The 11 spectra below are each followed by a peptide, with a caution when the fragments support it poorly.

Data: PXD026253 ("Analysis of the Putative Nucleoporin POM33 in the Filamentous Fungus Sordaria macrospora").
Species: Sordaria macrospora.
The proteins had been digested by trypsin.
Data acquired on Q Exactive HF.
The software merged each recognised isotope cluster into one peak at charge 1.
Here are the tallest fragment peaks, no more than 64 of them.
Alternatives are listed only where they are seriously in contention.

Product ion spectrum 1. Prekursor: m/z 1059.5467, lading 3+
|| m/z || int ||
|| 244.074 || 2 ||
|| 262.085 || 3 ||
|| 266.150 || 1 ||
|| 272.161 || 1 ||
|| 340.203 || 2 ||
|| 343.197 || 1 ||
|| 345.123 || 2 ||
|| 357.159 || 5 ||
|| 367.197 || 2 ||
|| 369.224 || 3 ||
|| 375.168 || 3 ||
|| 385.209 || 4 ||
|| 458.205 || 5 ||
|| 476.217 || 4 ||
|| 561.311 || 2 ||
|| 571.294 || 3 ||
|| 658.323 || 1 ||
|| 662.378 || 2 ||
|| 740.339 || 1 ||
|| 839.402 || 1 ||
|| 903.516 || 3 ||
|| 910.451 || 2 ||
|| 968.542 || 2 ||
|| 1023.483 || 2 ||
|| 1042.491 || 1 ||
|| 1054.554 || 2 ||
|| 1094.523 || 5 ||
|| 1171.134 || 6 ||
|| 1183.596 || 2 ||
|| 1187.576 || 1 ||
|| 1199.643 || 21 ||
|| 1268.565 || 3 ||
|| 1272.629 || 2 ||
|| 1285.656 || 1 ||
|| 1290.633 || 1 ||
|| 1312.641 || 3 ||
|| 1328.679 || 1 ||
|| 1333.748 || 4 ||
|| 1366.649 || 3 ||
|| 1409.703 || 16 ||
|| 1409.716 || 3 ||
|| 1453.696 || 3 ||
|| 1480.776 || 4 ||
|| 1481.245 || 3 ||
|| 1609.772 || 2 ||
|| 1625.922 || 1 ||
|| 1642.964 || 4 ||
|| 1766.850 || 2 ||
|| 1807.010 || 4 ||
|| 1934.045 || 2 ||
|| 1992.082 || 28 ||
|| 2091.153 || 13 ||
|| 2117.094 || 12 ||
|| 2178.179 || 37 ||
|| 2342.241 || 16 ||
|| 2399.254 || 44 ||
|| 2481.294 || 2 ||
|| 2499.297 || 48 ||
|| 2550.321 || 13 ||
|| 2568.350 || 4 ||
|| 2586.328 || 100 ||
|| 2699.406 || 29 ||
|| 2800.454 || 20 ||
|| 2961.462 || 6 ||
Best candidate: VHLTNN(+0.98)GTGQAPVYLEAPEESYLQQFIR at M+1, probability 60%; else VHLTN(+0.98)NGTGQAPVYLEAPEESYLQQFIR at M+1, probability 10%
Measured neutral mass: 3175.618 Da (M+1 peak)
Explained peaks for the leading candidate:
y8: 1054.554
y9: 1183.596
y10: 1312.641
y11: 1409.703
y13: 1609.772
b10: 1023.483
b11: 1094.523
b13: 1290.633
b14: 1453.696
b17: 1766.850
b13-H2O: 1272.629
b16-H2O++: 839.402

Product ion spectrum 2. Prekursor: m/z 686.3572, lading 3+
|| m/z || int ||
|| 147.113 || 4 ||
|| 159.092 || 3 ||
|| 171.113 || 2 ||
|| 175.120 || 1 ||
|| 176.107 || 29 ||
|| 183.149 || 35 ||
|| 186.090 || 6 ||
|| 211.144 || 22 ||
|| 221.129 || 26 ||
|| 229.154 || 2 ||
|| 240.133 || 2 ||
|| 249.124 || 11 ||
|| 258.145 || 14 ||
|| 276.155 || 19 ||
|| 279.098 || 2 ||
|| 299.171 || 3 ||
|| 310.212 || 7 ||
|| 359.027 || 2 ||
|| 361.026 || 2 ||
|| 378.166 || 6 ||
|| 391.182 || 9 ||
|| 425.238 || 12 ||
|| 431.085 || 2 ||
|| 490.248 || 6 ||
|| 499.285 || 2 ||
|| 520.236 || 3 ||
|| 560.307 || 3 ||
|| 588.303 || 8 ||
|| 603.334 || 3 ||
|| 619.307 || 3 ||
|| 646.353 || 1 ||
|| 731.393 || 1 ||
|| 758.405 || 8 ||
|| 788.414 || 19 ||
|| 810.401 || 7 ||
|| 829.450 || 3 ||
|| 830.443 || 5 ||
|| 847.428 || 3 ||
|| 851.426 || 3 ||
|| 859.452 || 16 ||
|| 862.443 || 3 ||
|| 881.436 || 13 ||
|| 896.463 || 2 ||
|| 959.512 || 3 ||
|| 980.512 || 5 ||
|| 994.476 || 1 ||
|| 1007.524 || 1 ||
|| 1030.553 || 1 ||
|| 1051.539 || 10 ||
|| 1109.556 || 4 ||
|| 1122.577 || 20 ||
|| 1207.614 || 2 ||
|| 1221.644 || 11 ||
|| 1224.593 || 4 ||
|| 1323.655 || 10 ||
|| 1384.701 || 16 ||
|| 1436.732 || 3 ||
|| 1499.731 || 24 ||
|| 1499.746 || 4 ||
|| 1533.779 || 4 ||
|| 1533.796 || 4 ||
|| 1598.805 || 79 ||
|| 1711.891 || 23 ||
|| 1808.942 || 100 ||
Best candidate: no peptide assigned
Measured neutral mass: 2056.050 Da

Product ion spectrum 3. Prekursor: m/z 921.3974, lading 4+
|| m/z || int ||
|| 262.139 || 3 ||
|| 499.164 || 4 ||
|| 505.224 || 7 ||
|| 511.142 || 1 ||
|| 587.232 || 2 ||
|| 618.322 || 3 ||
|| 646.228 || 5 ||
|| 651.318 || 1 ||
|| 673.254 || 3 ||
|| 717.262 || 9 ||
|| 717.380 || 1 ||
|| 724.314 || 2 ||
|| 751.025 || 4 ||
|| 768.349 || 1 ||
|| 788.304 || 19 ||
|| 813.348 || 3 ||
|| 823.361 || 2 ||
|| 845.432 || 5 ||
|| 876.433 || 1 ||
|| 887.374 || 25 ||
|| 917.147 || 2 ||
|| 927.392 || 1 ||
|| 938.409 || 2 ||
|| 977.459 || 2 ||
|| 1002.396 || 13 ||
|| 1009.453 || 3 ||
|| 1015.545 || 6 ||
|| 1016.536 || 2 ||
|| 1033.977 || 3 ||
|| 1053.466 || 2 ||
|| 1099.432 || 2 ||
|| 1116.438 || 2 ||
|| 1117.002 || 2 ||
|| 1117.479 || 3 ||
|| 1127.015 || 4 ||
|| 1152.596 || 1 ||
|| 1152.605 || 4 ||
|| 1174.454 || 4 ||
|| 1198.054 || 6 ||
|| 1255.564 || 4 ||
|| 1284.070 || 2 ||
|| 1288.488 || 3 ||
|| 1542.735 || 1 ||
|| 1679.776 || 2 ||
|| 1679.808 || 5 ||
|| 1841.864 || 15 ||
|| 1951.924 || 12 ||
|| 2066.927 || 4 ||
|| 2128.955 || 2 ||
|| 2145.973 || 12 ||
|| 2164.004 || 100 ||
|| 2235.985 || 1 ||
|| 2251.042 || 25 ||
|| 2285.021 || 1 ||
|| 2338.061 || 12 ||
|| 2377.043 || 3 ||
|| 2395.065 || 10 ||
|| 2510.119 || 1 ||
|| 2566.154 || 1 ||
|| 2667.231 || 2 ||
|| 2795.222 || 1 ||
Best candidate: not identified
Measured neutral mass: 3681.560 Da

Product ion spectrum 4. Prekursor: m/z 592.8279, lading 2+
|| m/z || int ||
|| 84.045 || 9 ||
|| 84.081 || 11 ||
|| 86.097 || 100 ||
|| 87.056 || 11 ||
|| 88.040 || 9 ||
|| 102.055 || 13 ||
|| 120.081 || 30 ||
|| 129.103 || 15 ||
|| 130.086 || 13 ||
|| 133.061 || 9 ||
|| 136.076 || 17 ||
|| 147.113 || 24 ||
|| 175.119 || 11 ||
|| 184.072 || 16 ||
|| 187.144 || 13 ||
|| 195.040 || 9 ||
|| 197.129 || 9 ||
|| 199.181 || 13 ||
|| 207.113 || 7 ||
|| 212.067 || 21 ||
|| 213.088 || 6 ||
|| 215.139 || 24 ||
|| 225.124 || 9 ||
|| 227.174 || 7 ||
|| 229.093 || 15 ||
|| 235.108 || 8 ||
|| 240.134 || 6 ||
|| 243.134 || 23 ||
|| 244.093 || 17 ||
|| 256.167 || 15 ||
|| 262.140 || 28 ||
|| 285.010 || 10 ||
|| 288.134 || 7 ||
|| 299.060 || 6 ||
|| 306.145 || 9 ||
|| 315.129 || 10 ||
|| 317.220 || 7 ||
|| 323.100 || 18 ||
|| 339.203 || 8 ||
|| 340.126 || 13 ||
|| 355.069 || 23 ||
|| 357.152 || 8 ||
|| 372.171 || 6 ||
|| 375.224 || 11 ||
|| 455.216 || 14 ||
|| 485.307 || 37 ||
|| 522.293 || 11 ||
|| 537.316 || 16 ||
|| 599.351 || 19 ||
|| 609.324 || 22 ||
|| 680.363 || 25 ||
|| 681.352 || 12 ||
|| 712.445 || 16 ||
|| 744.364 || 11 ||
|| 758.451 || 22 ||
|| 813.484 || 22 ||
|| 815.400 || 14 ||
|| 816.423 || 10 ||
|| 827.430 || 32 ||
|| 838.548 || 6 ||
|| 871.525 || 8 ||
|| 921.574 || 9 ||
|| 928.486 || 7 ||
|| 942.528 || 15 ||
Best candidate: (+27.99)-TIETLNPAAVK, probability 70%; else T(+27.99)IETLNPAAVK, probability 10%
Positional isomers that this scan does not fully resolve.
Measured neutral mass: 1183.641 Da
Explained peaks for the leading candidate:
y1: 147.113
y3: 317.220
y5: 485.307
y6: 599.351
y8: 813.484
y9: 942.528
b2: 243.134
y1-H2O: 129.103
y1-NH3: 130.086
b2-H2O: 225.124
b4-H2O: 455.216
a1: 102.055
a2: 215.139
int(PAA): 240.134
int(PAAV): 339.203
imm(E-H2O): 84.045
imm(K-NH3): 84.081
imm(L/I): 86.097
imm(N): 87.056

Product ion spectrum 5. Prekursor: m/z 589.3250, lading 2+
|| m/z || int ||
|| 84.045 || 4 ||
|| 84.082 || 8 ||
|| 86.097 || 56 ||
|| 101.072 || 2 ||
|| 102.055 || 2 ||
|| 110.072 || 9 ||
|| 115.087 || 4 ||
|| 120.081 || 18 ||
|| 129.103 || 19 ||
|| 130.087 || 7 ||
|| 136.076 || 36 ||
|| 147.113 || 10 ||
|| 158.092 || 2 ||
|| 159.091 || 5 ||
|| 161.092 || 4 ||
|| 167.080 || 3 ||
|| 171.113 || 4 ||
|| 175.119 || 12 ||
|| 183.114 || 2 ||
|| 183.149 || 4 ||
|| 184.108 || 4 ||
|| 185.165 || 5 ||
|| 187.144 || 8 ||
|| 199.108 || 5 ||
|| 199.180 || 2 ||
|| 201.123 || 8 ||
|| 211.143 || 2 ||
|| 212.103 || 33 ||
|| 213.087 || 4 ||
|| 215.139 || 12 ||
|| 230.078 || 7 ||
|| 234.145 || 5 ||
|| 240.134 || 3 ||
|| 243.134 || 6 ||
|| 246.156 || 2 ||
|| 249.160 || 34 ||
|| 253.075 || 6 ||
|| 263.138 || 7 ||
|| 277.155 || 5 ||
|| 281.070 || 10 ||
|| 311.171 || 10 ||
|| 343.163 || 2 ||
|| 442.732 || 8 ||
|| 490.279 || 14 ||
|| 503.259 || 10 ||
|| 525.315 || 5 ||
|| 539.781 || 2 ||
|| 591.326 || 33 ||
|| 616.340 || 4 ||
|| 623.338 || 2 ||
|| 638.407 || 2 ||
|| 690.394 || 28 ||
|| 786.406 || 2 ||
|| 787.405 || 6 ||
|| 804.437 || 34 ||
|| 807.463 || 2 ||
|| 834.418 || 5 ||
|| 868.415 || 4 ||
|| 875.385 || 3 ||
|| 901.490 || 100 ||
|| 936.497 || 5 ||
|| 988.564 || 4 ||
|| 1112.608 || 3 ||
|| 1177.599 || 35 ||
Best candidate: YIPNVTARPF, probability 99%
PTMs: none; Measured neutral mass: 1176.635 Da
Explained peaks:
y2: 263.138
y4: 490.279
y5: 591.326
y6: 690.394
y7: 804.437
y8: 901.490
b2: 277.155
y7-NH3: 787.405
y8-NH3++: 442.732
a2: 249.160
int(VT-H2O): 183.114
int(IP-CO): 183.149
int(PN-CO): 184.108
int(VT): 201.123
int(IP): 211.143
int(PN): 212.103
int(PNV): 311.171
imm(L/I): 86.097
imm(F): 120.081
imm(Y): 136.076

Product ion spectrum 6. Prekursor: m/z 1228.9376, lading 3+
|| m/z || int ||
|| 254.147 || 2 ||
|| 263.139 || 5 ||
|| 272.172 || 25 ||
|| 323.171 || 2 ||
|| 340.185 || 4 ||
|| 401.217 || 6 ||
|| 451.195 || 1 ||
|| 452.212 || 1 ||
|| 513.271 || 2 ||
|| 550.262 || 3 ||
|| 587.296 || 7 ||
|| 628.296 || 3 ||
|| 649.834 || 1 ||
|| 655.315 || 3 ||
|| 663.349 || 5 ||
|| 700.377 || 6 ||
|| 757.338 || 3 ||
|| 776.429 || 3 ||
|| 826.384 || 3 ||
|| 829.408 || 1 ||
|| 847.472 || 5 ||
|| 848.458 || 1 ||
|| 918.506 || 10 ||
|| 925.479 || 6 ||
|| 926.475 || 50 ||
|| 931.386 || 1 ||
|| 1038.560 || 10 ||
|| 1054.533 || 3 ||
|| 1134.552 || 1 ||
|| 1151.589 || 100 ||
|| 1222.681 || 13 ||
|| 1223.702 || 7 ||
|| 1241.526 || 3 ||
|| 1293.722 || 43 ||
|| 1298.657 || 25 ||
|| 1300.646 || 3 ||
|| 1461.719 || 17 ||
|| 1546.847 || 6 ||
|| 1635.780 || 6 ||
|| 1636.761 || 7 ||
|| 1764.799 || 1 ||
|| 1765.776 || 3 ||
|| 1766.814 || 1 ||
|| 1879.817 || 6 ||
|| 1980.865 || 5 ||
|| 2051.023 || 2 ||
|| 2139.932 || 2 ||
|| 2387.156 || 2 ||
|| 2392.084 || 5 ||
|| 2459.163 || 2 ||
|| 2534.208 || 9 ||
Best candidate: YVIPTDHVLLAAPGVSATDEC(+71.04)YFPQPELWEPR, probability 90%
PTMs: propionamide on C21; Measured neutral mass: 3683.791 Da
Explained peaks:
y2: 272.172
y3: 401.217
y4: 587.296
y5: 700.377
y6: 829.408
y7: 926.475
y8: 1054.533
y9: 1151.589
y10: 1298.657
y10++: 649.834
y11: 1461.719
y12: 1635.780
y13: 1764.799
y14: 1879.817
y15: 1980.865
y20: 2392.084
b2: 263.139
b8: 925.479
b9: 1038.560
b11: 1222.681
b12: 1293.722
b15: 1546.847
b22: 2387.156
b23: 2534.208
y9-NH3: 1134.552
int(PQP): 323.171
int(PEL): 340.185
int(PTDH): 451.195
int(PQPE): 452.212
int(PGVSAT): 513.271
int(PTDHV): 550.262
int(PTDHVL): 663.349

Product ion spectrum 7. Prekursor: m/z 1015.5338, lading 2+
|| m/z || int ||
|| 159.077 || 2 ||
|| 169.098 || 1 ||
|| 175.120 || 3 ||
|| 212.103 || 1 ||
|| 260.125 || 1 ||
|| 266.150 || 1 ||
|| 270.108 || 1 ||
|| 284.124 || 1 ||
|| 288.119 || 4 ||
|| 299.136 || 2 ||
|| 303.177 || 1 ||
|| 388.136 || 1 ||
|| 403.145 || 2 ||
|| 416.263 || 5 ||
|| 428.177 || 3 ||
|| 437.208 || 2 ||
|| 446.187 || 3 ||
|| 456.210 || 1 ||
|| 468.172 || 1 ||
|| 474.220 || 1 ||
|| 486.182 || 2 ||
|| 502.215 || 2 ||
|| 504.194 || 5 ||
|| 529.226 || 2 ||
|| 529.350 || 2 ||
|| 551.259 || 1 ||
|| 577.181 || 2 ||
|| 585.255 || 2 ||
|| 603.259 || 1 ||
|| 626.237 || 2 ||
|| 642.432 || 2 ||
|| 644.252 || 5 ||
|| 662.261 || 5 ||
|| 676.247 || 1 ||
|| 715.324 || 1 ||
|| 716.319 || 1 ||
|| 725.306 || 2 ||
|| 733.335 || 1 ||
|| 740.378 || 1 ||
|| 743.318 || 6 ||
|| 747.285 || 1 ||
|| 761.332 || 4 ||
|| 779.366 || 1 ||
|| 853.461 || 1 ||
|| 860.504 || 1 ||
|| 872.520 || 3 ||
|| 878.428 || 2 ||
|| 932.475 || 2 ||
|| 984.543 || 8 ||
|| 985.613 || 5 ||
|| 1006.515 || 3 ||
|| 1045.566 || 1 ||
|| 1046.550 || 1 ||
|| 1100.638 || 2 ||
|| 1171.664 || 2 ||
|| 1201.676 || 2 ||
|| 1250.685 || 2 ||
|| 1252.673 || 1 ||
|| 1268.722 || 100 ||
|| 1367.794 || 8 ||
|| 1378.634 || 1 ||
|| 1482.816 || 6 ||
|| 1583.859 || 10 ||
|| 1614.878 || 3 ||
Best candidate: SATGETDVPADLTELILQR at M+1, probability 99%
PTMs: none; Measured neutral mass: 2029.053 Da (M+1 peak)
Explained peaks:
y1: 175.120
y2: 303.177
y3: 416.263
y4: 529.350
y5: 642.432
y7: 872.520
y8: 985.613
y9: 1100.638
y10: 1171.664
y11: 1268.722
y12: 1367.794
y13: 1482.816
y14: 1583.859
b2: 159.077
b3: 260.125
b5: 446.187
b7: 662.261
b8: 761.332
b4-H2O: 299.136
b5-H2O: 428.177
b6-H2O: 529.226
b7-H2O: 644.252
b8-H2O: 743.318
a8: 733.335
prec-NH3++: 1006.515
int(PA): 169.098
int(TGE-H2O): 270.108
int(PAD): 284.124
int(TGE): 288.119
int(GETD): 403.145

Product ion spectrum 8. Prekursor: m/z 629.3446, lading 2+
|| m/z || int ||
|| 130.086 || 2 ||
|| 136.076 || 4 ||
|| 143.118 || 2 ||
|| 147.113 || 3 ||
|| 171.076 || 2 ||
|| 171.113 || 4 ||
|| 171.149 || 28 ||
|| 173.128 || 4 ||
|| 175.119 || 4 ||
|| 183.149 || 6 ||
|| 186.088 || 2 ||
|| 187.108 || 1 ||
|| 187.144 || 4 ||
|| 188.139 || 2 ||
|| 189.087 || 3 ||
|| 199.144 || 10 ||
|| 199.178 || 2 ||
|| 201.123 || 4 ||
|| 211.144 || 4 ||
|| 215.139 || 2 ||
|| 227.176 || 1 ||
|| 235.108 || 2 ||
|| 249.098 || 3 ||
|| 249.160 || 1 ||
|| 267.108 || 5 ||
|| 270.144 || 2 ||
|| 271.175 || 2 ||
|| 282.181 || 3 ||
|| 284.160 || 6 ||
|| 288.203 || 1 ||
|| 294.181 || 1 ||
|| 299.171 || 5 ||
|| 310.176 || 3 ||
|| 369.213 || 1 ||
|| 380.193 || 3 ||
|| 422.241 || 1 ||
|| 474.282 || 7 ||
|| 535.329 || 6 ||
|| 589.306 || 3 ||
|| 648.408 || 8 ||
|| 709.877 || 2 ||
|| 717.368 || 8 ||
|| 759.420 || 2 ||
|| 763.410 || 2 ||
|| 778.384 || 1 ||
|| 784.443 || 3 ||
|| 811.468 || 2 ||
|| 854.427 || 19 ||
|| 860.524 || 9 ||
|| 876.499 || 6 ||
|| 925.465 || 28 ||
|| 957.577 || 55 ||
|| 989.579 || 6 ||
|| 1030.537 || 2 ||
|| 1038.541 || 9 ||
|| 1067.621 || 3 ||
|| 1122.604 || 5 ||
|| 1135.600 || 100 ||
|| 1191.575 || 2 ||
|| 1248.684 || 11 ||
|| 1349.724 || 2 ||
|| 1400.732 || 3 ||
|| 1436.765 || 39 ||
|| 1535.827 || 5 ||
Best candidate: EHILDVNFLR at M+2, probability 55%
Measured neutral mass: 1256.675 Da (M+2 peak)
Explained peaks:
y1: 175.119
y2: 288.203
y6: 763.410
y7: 876.499
y8: 989.579
b2: 267.108
b3: 380.193
y2-NH3: 271.175
b2-H2O: 249.098

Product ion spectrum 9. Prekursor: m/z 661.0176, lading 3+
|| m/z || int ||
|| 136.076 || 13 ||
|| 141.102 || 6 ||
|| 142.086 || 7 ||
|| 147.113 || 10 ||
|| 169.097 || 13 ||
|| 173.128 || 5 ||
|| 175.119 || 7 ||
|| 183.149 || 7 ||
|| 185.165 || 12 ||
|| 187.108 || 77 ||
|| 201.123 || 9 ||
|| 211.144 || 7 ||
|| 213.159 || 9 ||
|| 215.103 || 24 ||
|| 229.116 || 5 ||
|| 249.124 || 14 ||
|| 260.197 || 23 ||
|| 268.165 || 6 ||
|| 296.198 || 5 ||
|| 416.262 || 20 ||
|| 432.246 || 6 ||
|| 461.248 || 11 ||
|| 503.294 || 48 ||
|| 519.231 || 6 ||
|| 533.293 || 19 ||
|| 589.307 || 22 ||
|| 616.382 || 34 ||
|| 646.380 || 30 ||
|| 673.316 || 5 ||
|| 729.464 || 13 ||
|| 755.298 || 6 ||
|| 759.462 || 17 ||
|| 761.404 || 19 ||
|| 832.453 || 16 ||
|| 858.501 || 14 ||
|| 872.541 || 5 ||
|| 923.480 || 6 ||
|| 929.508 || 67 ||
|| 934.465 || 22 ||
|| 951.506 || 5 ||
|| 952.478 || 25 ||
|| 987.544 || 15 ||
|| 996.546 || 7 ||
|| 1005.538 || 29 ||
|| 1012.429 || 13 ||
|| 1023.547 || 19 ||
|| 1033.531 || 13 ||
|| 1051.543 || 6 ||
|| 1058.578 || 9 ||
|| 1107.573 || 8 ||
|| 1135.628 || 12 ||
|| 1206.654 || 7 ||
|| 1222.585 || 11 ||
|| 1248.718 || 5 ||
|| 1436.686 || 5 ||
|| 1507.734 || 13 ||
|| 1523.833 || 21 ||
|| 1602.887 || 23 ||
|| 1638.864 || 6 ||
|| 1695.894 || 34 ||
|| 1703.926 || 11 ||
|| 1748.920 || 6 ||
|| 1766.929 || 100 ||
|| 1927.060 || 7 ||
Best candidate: unidentified
Measured neutral mass: 1980.031 Da

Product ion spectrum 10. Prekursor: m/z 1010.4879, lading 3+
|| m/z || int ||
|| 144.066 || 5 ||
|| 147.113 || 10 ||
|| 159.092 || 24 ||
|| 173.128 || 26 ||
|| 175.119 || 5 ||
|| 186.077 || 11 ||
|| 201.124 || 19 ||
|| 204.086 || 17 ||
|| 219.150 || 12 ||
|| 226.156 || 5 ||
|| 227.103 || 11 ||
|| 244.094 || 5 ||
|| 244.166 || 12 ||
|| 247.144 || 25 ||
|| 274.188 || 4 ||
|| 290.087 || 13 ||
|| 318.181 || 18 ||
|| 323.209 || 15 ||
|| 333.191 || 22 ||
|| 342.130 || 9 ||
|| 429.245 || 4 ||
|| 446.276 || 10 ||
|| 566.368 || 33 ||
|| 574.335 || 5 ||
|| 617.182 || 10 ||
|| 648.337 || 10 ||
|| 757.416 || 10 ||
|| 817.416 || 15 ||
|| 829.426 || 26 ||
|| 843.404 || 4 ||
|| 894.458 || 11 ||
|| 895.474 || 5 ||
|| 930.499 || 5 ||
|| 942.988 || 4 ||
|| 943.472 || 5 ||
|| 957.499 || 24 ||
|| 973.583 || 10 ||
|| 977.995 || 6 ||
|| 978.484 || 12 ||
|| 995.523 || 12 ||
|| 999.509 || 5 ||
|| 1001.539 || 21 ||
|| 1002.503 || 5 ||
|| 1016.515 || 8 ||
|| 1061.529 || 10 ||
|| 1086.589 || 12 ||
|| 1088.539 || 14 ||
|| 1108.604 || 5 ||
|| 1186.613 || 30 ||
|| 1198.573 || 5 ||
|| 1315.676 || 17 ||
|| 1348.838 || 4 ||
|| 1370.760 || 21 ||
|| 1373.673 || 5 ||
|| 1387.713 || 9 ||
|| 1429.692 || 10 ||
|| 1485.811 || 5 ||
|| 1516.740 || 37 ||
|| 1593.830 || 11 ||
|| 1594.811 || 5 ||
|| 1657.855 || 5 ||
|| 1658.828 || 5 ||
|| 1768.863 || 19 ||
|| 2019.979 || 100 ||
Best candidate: LTPEDC(+57.02)DSLIVQPAM(+15.99)AYLTHSTPLSPR at M+1, probability 45%; else LTPEDC(+57.02)DSLIVQ(+0.98)PAM(+15.99)AYLTHSTPLSPR, probability 40%
The 1 Da shift has two readings: isotope or deamidation.
Measured neutral mass: 3028.442 Da (M+1 peak)
Explained peaks for the leading candidate:
y1: 175.119
y7: 757.416
y9: 995.523
y10: 1108.604
y15: 1657.855
y15++: 829.426
y17++: 942.988
y18++: 999.509
y9-NH3: 978.484
y15-CH4SO: 1593.830
y16-NH3: 1768.863

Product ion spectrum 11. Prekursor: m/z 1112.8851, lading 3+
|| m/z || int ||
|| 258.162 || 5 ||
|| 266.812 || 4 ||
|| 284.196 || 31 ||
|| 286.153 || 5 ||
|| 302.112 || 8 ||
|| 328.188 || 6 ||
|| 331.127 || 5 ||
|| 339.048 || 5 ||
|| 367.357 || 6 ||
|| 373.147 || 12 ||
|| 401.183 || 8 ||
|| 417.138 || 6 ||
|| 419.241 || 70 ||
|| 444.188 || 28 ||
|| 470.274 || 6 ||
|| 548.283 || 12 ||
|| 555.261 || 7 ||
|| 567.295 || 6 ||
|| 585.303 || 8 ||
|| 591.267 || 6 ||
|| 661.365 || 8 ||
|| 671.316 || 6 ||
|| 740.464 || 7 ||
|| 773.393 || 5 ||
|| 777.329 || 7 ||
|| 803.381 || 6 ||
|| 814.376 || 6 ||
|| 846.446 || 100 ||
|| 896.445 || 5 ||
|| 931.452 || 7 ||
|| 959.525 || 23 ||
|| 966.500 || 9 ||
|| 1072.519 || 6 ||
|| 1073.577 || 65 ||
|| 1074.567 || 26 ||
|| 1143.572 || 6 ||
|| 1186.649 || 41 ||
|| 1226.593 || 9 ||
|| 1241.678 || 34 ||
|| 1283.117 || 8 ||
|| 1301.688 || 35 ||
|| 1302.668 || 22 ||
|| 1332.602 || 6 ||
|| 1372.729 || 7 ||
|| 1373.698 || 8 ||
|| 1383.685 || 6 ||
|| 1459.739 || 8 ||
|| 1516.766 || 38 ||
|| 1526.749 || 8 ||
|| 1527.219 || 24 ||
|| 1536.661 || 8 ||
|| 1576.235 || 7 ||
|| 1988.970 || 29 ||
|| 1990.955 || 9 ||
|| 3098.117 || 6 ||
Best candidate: ALVWDWDFADKPDFLGSADINLGQLEPFR at M+1, probability 99%
PTMs: none; Measured neutral mass: 3335.633 Da (M+1 peak)
Explained peaks:
y3: 419.241
y4: 548.283
y5: 661.365
y7: 846.446
y8: 959.525
y9: 1073.577
y10: 1186.649
y11: 1301.688
y12: 1372.729
y13: 1459.739
y14: 1516.766
y18: 1988.970
y23++: 1283.117
y26++: 1526.749
y27++: 1576.235
b3: 284.196
b4: 470.274
b5: 585.303
y21-NH3++: 1143.572
b5-H2O: 567.295
int(VW): 286.153
int(WD): 302.112
int(VWD): 401.183
int(DWD): 417.138